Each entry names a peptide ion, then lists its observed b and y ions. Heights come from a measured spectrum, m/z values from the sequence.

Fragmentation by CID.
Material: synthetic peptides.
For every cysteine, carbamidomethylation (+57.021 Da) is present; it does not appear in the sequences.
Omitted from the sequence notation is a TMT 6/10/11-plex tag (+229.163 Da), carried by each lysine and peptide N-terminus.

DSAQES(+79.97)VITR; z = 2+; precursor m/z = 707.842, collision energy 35
276.167(290) y2,
328.162(20) y5++,
345.197(680) b1,
389.251(630) y3,
392.684(10) y6++,
432.229(220) b2,
456.713(20) y7++,
488.319(1000) y4,
492.232(20) y8++,
503.266(330) b3,
535.748(70) y9++,
631.325(420) b4,
655.317(520) y5,
760.367(700) b5,
784.360(90) y6,
912.419(30) y7,
927.366(60) b6,
983.456(150) y8,
1026.434(30) b7,
1070.488(440) y9,
1139.518(420) b8,
1240.566(80) b9

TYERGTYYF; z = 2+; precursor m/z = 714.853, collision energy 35
329.150(110) y2,
331.218(70) b1,
390.216(110) b4++,
418.727(30) b5++,
468.217(10) y7++,
469.251(60) b6++,
492.213(10) y3,
494.281(70) b2,
549.748(50) y8++,
550.782(400) b7++,
623.324(400) b3,
632.314(1000) b8++,
650.282(20) y5,
779.425(80) b4,
806.383(310) y6,
836.446(10) b5,
935.426(70) y7,
937.494(40) b6,
1098.489(200) y8,
1100.557(150) b7,
1263.621(50) b8

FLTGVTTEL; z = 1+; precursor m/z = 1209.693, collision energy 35
377.239(90) b1,
490.323(200) b2,
591.370(240) b3,
648.392(410) b4,
720.377(20) y7,
747.460(760) b5,
833.461(20) y8,
848.508(440) b6,
949.556(280) b7,
1078.598(1000) b8

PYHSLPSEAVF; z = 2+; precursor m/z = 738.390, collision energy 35
506.277(30) b7++,
570.798(120) b8++,
606.317(1000) b9++,
627.345(30) b3,
649.319(130) y6,
655.851(640) b10++,
714.377(30) b4,
827.461(290) b5,
1211.626(10) b9

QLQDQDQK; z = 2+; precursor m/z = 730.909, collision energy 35
358.229(208) b1,
376.276(156) y1,
431.727(26) y5++,
471.313(91) b2,
504.334(831) y2,
552.298(39) y7++,
599.371(169) b3,
619.361(52) y3,
714.398(831) b4,
747.420(442) y4,
842.457(91) b5,
862.447(195) y5,
957.484(1000) b6,
990.505(91) y6,
1085.542(65) b7,
1103.589(312) y7

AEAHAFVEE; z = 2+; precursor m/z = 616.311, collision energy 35
277.103(20) y2,
301.207(10) b1,
319.677(290) b4++,
355.195(660) b5++,
376.171(50) y3,
428.729(980) b6++,
430.250(80) b2,
478.264(720) b7++,
501.287(80) b3,
523.240(40) y4,
542.785(1000) b8++,
594.277(40) y5,
638.346(170) b4,
709.383(210) b5,
731.336(10) y6,
802.373(20) y7,
856.451(150) b6,
955.520(100) b7

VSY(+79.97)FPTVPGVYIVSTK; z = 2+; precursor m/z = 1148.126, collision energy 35
329.239(20) b1,
376.276(30) y1,
416.271(20) b2,
477.323(30) y2,
564.355(120) y3,
659.300(50) b3,
663.424(80) y4,
776.508(60) y5,
806.369(260) b4,
903.422(20) b5,
939.571(100) y6,
940.494(30) y14++,
1004.469(30) b6,
1038.640(20) y7,
1095.661(30) y8,
1103.538(200) b7,
1192.714(1000) y9,
1257.612(10) b9,
1291.782(90) y10,
1356.680(50) b10,
1392.830(20) y11,
1489.883(310) y12,
1519.744(20) b11,
1632.828(30) b12,
1636.951(70) y13,
1731.896(50) b13,
1967.013(50) y15

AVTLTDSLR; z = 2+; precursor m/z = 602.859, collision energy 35
175.119(60) y1,
288.203(12) y2,
301.207(119) b1,
375.235(738) y3,
400.276(95) b2,
490.262(12) y4,
501.323(119) b3,
591.310(48) y5,
614.407(107) b4,
704.394(60) y6,
715.455(95) b5,
805.441(179) y7,
830.482(1000) b6,
904.510(179) y8,
917.514(155) b7,
1030.598(83) b8

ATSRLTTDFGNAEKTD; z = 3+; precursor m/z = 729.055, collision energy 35
301.207(150) b1,
402.255(150) b2,
489.287(300) b3,
611.835(150) b9++,
645.388(50) b4,
714.346(1000) y11++,
792.430(250) y5,
848.939(150) y13++,
892.455(350) y14++,
942.979(750) y15++,
1110.563(150) y8

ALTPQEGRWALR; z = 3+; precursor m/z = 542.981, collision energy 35
175.119(120) y1,
273.163(20) y4++,
288.203(20) y2,
301.207(70) b1,
351.214(20) y5++,
359.240(60) y3,
379.725(1000) y6++,
414.291(110) b2,
444.246(20) y7++,
508.275(20) y8++,
515.339(540) b3,
545.319(20) y4,
556.802(70) y9++,
607.325(70) y10++,
612.392(10) b4,
634.851(50) b9++,
663.867(160) y11++,
670.370(450) b10++,
726.912(580) b11++,
740.450(80) b5,
869.493(230) b6,
926.514(10) b7

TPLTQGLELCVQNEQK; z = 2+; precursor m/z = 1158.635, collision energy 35
331.218(130) b1,
376.276(230) y1,
428.271(20) b2,
504.334(360) y2,
541.355(200) b3,
624.334(80) y8++,
633.377(230) y3,
642.402(260) b4,
745.398(10) y10++,
747.420(490) y4,
770.461(380) b5,
773.908(10) y11++,
827.482(340) b6,
837.938(20) y12++,
875.478(480) y5,
888.462(60) y13++,
940.567(480) b7,
974.547(540) y6,
993.530(610) y15++,
1069.609(880) b8,
1134.578(1000) y7,
1182.693(410) b9,
1247.661(990) y8,
1342.724(280) b10,
1376.704(750) y9,
1441.792(230) b11,
1489.788(230) y10,
1546.810(860) y11,
1569.851(210) b12,
1674.868(190) y12,
1683.894(90) b13,
1775.916(270) y13,
1812.936(190) b14,
1889.000(40) y14,
1940.995(150) b15,
1986.053(680) y15

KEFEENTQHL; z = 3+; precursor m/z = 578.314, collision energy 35
249.637(20) y4++,
269.161(220) y2,
294.218(10) b1++,
358.739(50) b2++,
432.273(50) b3++,
561.316(110) b5++,
612.310(20) y5,
618.337(160) b6++,
668.861(590) b7++,
716.471(20) b2,
732.890(1000) b8++,
741.353(20) y6,
801.420(70) b9++,
1017.464(10) y8

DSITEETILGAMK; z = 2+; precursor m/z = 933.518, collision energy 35
345.197(130) b1,
376.276(160) y1,
432.229(100) b2,
507.316(140) y2,
545.313(120) b3,
546.320(20) y8++,
578.353(110) y3,
635.375(520) y4,
646.361(80) b4,
661.365(30) y10++,
748.459(430) y5,
775.404(230) b5,
861.543(160) y6,
904.446(1000) b6,
962.591(220) y7,
1005.494(250) b7,
1091.633(210) y8,
1118.578(250) b8,
1220.676(100) y9,
1231.662(310) b9,
1288.683(120) b10,
1321.724(220) y10,
1359.720(110) b11,
1434.807(50) y11,
1490.761(70) b12,
1521.840(130) y12

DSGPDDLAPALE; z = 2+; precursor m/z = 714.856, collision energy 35
261.145(50) y2,
345.197(30) b1,
429.234(580) y4,
500.271(120) y5,
586.303(70) b4,
701.330(20) b5,
816.357(10) b6,
929.441(110) b7,
1000.478(1000) b8,
1084.516(10) y11,
1168.568(50) b10